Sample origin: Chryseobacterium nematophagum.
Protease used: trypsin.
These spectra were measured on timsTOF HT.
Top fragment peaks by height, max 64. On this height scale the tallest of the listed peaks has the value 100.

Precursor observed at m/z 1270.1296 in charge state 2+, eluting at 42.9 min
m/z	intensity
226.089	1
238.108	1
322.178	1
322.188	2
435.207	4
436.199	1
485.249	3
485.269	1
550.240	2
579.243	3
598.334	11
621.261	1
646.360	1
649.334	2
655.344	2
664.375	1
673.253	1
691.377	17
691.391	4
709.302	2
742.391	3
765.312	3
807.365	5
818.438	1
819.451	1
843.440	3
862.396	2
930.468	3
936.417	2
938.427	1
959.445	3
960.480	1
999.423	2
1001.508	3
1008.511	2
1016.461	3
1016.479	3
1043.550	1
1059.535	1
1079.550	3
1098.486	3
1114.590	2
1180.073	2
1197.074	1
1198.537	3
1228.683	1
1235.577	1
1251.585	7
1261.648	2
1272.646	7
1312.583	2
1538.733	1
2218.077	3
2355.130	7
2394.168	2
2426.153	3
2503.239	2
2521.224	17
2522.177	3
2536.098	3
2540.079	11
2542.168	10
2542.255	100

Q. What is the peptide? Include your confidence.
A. LAHYIGSTSALLNYVEKEDC[+57.0215]QK (99%)

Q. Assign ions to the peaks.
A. 322.188 = b3, 435.207 = y3, 485.249 = b4, 598.334 = b5, 742.391 = b7, 807.365 = y6, 843.440 = b8, 930.468 = b9, 936.417 = y7, 1001.508 = b10, 1114.590 = b11, 1197.074 = b21(2+), 1198.537 = y9, 1312.583 = y10, 1538.733 = y12, 2218.077 = y19, 2355.130 = y20, 2426.153 = y21

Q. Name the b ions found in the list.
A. b3, b4, b5, b7, b8, b9, b10, b11 and b21.

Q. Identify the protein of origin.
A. Quinolinate synthase (nadA, A0A3M7L5C0), residues 234 to 255.

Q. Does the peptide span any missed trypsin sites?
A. Count: 1. Location: after K17.